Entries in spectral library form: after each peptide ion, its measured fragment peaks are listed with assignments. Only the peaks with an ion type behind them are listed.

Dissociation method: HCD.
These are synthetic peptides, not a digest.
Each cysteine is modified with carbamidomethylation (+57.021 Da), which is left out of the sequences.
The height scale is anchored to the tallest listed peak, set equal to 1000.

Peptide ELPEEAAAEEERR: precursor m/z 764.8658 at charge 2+
755.860 | 1000 precursor-H2O^2
643.802 | 390 y11^2
700.346 | 180 y12^2
635.286 | 113 y11-NH3^2
331.220 | 87 y2
175.119 | 65 y1
530.753 | 62 y9^2
466.237 | 46 y8^2
1354.609 | 31 b12
215.138 | 30 a2
460.263 | 27 y3
589.309 | 24 y4
1198.512 | 22 b11
1287.602 | 19 y11 isotope
356.147 | 19 int. PEE
940.427 | 18 b9
860.419 | 16 y7
227.102 | 15 int. PE
1269.566 | 15 y11-NH3
914.430 | 15 y8-NH3
1286.599 | 14 y11
843.397 | 13 y7-NH3
651.299 | 13 b6-H2O
789.384 | 13 y6
701.327 | 12 y5-NH3
225.122 | 12 b2-H2O
722.340 | 12 b7-H2O
243.134 | 12 b2
Chance of being right: 99%

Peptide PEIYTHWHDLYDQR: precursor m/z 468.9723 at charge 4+
303.178 | 1000 y2
590.265 | 509 b9^2
136.076 | 472 Y immonium
581.268 | 448 y4
393.846 | 363 b9^3
418.205 | 342 y3
227.103 | 291 b2
199.108 | 177 a2
110.072 | 130 H immonium
340.187 | 125 b3
215.139 | 109 int. EI-CO
286.151 | 95 y2-NH3
694.353 | 77 y5
324.146 | 74 int. HW
175.119 | 72 y1
809.380 | 56 y6
439.173 | 51 int. WHD
355.503 | 51 b8^3
646.808 | 49 b10^2
767.349 | 48 y11^2
253.093 | 46 int. HD
566.763 | 43 y8^2
635.291 | 42 y9^2
946.438 | 42 y7
576.227 | 42 int. HWHD
402.178 | 40 int. YTH
285.167 | 40 y2-H2O
685.816 | 37 y10^2
291.138 | 32 y4^2
296.151 | 31 int. HW-CO
473.722 | 30 y7^2
524.240 | 29 b12^3
503.249 | 28 b4
401.178 | 28 y3-NH3
159.092 | 27 W immonium
239.114 | 27 int. TH
558.249 | 26 y8-NH3^2
741.357 | 25 b6
1132.517 | 24 y8
243.135 | 24 int. EI
927.438 | 21 b7
425.194 | 21 int. THW
564.244 | 20 y4-NH3
Chance of being right: 99%